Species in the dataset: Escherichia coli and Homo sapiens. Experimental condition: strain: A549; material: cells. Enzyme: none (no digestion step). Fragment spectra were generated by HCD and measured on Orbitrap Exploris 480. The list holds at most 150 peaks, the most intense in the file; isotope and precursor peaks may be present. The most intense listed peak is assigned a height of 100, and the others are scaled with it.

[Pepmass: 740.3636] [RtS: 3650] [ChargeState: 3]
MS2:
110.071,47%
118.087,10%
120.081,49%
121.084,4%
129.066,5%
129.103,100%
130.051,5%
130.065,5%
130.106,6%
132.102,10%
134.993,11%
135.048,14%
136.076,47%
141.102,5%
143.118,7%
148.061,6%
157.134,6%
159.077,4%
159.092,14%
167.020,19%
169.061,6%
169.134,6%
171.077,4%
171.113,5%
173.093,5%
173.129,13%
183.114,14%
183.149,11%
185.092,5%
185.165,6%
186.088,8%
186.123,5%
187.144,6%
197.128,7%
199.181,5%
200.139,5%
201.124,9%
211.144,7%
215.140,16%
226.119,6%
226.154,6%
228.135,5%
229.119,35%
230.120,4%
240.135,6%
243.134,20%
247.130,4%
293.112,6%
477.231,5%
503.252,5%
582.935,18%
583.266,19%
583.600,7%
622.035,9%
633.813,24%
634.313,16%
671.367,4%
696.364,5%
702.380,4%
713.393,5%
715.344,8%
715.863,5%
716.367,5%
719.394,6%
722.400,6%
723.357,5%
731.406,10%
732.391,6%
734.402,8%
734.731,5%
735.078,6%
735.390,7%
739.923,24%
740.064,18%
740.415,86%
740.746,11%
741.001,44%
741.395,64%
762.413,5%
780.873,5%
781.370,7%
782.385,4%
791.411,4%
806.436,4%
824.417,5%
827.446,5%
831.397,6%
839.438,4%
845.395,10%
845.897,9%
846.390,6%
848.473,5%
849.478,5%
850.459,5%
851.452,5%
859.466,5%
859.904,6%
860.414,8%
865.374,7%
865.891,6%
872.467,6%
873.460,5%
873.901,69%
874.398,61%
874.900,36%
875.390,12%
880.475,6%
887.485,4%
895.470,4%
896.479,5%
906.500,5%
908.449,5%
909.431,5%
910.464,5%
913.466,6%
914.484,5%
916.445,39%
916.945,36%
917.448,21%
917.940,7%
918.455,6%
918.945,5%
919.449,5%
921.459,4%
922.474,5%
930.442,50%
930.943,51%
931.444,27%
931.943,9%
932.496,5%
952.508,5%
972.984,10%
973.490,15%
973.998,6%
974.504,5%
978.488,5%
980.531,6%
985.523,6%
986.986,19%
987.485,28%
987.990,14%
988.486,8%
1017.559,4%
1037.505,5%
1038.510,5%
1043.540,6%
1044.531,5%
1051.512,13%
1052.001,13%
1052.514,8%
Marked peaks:
ion	m/z
y1 +V	118.087
y2 +E	247.130
b6	671.367
b11 2+	633.813
b12 2+ +Y	715.344
b13 2+ +M	780.873
b14 2+ +E	845.395
b15 2+ +G	873.901
b16 2+ +I	930.442
b17 2+ +L	986.986
b18 2+ +E	1051.512
y2-H2O	229.119
y16-H2O 2+	916.445
b15-NH3 2+	865.374
b17-NH3 2+	978.488
imm. H	110.071
imm. Y	136.076
y2-H2O 13C	230.120
b11 2+ 13C	634.313
b13 2+ 13C	781.370
b14 2+ 13C	845.897
b15 2+ 13C	874.398
b15 2+ 13C2	874.900
y16-H2O 2+ 13C	916.945
y16-H2O 2+ 13C2	917.448
b16 2+ 13C	930.943
b16 2+ 13C2	931.444
b16 2+ 13C3	931.943
b17 2+ 13C	987.485
b17 2+ 13C2	987.990
b17 2+ 13C3	988.486
Rank 1: RRGATELTHEDYMEGILEV
Confidence: 0.90
Mods: none | Elemental formula: C94H151N27O33S | Precursor error: +0.1 ppm | Backbone bonds with an ion: 9 of 18 | Protein: 26S proteasome regulatory subunit 6A (PSMC3, P17980) | Residues: 409-427 | Taxon: Homo sapiens | Observed mass: 2218.069 Da | Residues whose order the peaks leave open: R1-E6, L7-D11